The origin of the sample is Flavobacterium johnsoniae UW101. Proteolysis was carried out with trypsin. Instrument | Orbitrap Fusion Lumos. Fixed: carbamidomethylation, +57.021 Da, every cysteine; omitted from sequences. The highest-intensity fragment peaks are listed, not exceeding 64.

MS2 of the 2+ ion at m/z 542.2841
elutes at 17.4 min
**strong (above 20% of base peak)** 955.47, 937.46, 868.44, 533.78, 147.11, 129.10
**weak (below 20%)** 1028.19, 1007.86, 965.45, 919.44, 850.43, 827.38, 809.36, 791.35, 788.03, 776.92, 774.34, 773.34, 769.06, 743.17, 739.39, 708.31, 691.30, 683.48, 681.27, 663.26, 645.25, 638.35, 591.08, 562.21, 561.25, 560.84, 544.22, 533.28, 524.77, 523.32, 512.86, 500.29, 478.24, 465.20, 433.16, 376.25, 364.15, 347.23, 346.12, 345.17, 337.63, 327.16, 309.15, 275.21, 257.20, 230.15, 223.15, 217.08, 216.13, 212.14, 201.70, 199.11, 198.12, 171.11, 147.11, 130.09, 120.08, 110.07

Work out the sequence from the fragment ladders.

The precursor at m/z 542.2841 with charge 2+ has a neutral mass of 1082.554 Da.

Here is the y series, read from the C-terminus and starting from water plus a proton (19.018):
y1 147.11: +128.09 = K
y2 275.21: +128.10 = K
y3 376.25: +101.04 = T
y4 523.32: +147.07 = F
y5 638.35: +115.03 = D
y6 739.39: +101.04 = T
y7 868.44: +129.05 = E
y8 955.47: +87.03 = S
Remainder from the last y ion to MH+: 128.09 = K

The b-ion series, read from the N-terminus, with a start of 1.007 (one proton):
b2 216.13: +215.12 = a gap that may be K + S (this step gives no order)
b3 345.17: +129.04 = E
b5 561.25: +216.08 = a gap that may be D + T, or E + S (this step gives no order)
b6 708.31: +147.06 = F
b7 809.36: +101.05 = T
b8 937.46: +128.10 = K
What remains between the final b ion and the whole peptide (MH+, less water)? 128.09 = K

We match the spectrum to KSETDFTKK, calculated mass 1082.561 Da.

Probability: 0.99
Ions assigned: imm F (120.08) | y1-H2O (129.10) | y1-NH3 (130.09) | y1 (147.11) | b2-H2O (198.12) | b2-NH3 (199.11) | internal TK-H2O (212.14) | b2 (216.13) | internal SE (217.08) | internal TK (230.15) | y2-H2O (257.20) | y2 (275.21) | b3-H2O (327.16) | b3 (345.17) | internal ETD (346.12) | y3 (376.25) | internal SETD (433.16) | internal TDFT (465.20) | y8++ (478.24) | y4 (523.32) | precursor-H2O++ (533.28) | precursor-NH3++ (533.78) | b5-NH3 (544.22) | b5 (561.25) | y5 (638.35) | b6 (708.31) | y6 (739.39) | b7-H2O (791.35) | b7 (809.36) | y7-H2O (850.43) | y7 (868.44) | b8-H2O (919.44) | b8 (937.46) | y8 (955.47)